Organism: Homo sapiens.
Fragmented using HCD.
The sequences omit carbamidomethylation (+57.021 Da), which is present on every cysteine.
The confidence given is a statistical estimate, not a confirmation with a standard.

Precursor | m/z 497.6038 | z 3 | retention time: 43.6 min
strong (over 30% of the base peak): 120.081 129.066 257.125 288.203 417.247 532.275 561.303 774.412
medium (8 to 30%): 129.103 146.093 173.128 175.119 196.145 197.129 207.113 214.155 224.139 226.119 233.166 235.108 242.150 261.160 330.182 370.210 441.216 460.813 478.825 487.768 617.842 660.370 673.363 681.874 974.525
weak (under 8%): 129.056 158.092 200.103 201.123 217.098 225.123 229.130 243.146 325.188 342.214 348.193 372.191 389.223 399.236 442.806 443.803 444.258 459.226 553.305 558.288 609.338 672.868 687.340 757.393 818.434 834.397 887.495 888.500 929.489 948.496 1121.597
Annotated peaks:
  120.081 imm. F
  129.066 b2+
  158.092 y1-NH3+
  173.128 SL-CO internal
  175.119 y1+
  200.103 AQ internal
  201.123 SL internal
  207.113 FS-CO internal
  214.155 QL-CO internal
  217.098 FS-H2O internal
  229.130 a3+
  233.166 LF-CO internal
  235.108 FS internal
  242.150 QL internal
  243.146 NK internal
  257.125 b3+
  261.160 LF internal
  288.203 y2+
  330.182 LFS-H2O internal
  342.214 a4+
  348.193 LFS internal
  370.210 b4+
  399.236 y3-H2O+
  417.247 y3+
  487.768 y8++
  532.275 y4+
  561.303 y9++
  617.842 y10++
  660.370 y5+
  672.868 y11-H2O++
  673.363 y11-NH3++
  681.874 y11++
  774.412 y6+
  887.495 y7+
  888.500 y7+ M+1
  974.525 y8+
  1121.597 y9+
Potential peptides:
  GAQLFSLNKDELR (confidence 99%)
Modified residues: none; Elemental formula: C65H107N19O21; Calculated monoisotopic mass: 1489.7889 Da; Precursor mass error: +0.5 ppm; Cleavages seen: 11 of 12; From protein: Epidermal growth factor receptor kinase substrate 8 (EPS8, Q12929); Protein positions: 752-764; Organism: Homo sapiens; Precursor neutral mass: 1489.790 Da; Order taken from the database: G1-A2